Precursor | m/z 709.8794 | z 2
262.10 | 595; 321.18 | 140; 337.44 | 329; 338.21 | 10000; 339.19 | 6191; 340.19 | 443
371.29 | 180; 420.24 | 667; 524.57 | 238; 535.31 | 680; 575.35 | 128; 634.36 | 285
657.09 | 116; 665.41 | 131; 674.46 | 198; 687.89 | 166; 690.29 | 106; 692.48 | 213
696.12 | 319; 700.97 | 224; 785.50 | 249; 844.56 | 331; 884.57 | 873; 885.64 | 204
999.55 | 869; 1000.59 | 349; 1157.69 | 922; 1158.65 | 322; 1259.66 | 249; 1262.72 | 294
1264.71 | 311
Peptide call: [TMTpro]-N[Deamidated]DVPLPTDSR [secure]
PTMs: a TMTpro tag on the N-terminus and deamidation on N1 | Chemical formula: C54[13C]7H100N14[15N]2O22 | Calculated mass: 1417.7374 Da | Precursor error: +4.8 ppm | Share of listed intensity explained: 25% | Cleavages seen: 5 of 9 | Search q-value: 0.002 | Source protein: Junctional adhesion molecule C (JAM3, Q9BX67) | Position in protein: 176-185 | Organism: Homo sapiens | Measured neutral mass: 1417.744 Da | Stretches of unproven order: P4-L5, P6-D8, S9-R10
Peak labels: 1157.69 b8 | 884.57 y8 | 999.55 y9 | 535.31 b2 | 420.24 b1 | 262.10 y2 | 1000.59 y9+i | 844.56 b5 | 1158.65 b8+i | 634.36 b3 | 785.50 y7 | 700.97 precursor-H2O^2 | 885.64 y8+i | 575.35 y5

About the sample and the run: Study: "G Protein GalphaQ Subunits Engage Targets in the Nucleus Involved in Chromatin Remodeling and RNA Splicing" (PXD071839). Taxon: Homo sapiens. Conditions of this sample: strain: HEK293A; material: cells; extract: streptavidin pulldown of biotinylated proteins; multiplexed conditions: Galphaq(Q209L)-TurboID, Galphaq(wild type)-TurboID, TurboID-CaaX control. The peptides result from digestion with trypsin. Fragment spectra were generated by CID and measured on Orbitrap Fusion. Low-resolution MS/MS; allow 0.5 m/z on fragment masses.